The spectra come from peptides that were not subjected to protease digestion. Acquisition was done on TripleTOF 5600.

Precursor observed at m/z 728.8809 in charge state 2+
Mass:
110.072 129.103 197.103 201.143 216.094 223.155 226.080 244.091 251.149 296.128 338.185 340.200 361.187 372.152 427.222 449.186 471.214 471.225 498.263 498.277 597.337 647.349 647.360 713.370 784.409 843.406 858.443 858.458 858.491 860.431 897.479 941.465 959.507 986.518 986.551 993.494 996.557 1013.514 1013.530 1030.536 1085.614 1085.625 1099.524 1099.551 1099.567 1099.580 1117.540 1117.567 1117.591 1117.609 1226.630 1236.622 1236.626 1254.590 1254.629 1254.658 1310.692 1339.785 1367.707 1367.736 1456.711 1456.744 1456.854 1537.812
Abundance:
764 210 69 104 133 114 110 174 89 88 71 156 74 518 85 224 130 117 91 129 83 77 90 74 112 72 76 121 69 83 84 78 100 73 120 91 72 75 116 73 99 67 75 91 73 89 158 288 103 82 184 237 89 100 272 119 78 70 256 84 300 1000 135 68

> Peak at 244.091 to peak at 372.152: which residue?
The distance between the peaks is 128.061, which fits the residue mass of glutamine (Q), 128.059.

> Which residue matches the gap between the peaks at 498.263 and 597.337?
Delta = 99.074; match: valine (V) (residue mass 99.068).

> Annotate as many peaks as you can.
| m/z | ion |
|---|---|
| 340.200 | y3 |
| 427.222 | y4 |
| 498.263 | y5 |
| 597.337 | y6 |
| 858.443 | y8 |
| 986.551 | y9 |
| 1085.614 | y10 |
| 244.091 | b2 |
| 372.152 | b3 |
| 471.225 | b4 |
| 713.370 | b6 |
| 860.431 | b7 |
| 959.507 | b8 |
| 1030.536 | b9 |
| 1117.567 | b10 |
| 1254.629 | b11 |
| 1367.707 | b12 |
| 226.080 | b2-H2O |
| 843.406 | b7-NH3 |
| 1013.514 | b9-NH3 |
| 1099.551 | b10-H2O |
| 1236.622 | b11-H2O |
| 216.094 | a2 |
| 1226.630 | a11 |
| 1456.744 | precursor |
| 223.155 | int. HI-CO |
| 251.149 | int. HI |
| 338.185 | int. SHI |
| 361.187 | int. NFV |
| 110.072 | immonium H |

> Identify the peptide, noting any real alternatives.
NEQVKNFVASHIA (99%)